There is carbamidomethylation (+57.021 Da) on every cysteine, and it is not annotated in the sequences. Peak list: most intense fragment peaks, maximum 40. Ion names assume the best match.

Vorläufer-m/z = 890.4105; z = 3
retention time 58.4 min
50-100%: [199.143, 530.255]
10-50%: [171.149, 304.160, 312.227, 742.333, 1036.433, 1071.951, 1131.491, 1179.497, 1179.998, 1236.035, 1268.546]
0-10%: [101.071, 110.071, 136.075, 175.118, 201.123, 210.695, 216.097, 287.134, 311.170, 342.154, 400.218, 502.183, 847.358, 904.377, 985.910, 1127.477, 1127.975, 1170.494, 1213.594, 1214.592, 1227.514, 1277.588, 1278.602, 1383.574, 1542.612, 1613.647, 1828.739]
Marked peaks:
175.118: y1 +R
304.160: y2 +E
530.255: y4 +PE
742.333: y6 +PD
1131.491: y9 +PYE
1268.546: y10 +H
1383.574: y11 +D
847.358: y13++ +YF
904.377: y14++ +N
985.910: y15++ +Y
1036.433: y16++ +T
1071.951: y17++ +A
1179.497: y19++ +SQ
1236.035: y20++ +L
199.143: b2 +VV
312.227: b3 +L
287.134: y2-NH3
1127.477: y18-NH3++
1170.494: y19-H2O++
1227.514: y20-NH3++
171.149: a2
201.123: internal-LS
216.097: internal-SQ
400.218: internal-LSQA
101.071: Q immonium
110.071: H immonium
136.075: Y immonium
1127.975: y18-NH3++ isotope
1179.998: y19++ isotope
Peptide call: VVLSQATYNYFDHPYEPDPEER
Confidence: 0.99
PTMs: none; Molecular formula: C121H169N29O40; Theoretical neutral mass: 2668.2082 Da; Share of listed intensity explained: 89%; Bond coverage: 14 of 21; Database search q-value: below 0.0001; Source protein: beta-N-acetylhexosaminidase (LOC116300354, A0A6P8IC66)

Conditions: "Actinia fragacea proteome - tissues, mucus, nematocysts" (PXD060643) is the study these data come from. The sample was taken from Actinia fragacea. Conditions of this sample: material: nematocysts; extract: SDT buffer protein extract, trypsin digest. The protease here was trypsin. The instrument in this experiment was Q Exactive HF.